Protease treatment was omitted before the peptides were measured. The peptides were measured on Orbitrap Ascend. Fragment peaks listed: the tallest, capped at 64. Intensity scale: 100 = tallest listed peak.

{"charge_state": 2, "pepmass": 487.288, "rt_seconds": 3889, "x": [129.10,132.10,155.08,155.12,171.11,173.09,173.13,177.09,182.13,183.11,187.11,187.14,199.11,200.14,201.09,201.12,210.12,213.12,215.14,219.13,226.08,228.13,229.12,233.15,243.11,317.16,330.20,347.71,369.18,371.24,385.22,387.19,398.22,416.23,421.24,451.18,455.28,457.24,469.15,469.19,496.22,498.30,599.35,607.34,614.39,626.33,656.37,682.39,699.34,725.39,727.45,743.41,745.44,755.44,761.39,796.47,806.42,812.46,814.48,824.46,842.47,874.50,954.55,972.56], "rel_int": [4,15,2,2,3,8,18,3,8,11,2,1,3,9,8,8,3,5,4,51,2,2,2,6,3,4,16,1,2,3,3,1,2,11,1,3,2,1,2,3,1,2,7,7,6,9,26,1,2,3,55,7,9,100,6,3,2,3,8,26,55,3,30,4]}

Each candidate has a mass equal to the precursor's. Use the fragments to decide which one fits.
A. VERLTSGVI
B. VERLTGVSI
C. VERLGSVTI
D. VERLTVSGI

The answer is B. Match counts for b and y ions: 8 for A, 10 for B, 7 for C and 7 for D.

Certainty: 99%
Annotation:
  132.10 y1
  187.11 int. VS
  187.14 int. LT-CO
  201.12 a2
  215.14 int. LT
  219.13 y2
  229.12 b2
  371.24 int. RLT
  385.22 b3
  498.30 b4
  599.35 b5
  656.37 b6
  727.45 y7-H2O
  755.44 b7
  814.48 a8
  824.46 b8-H2O
  842.47 b8
  874.50 y8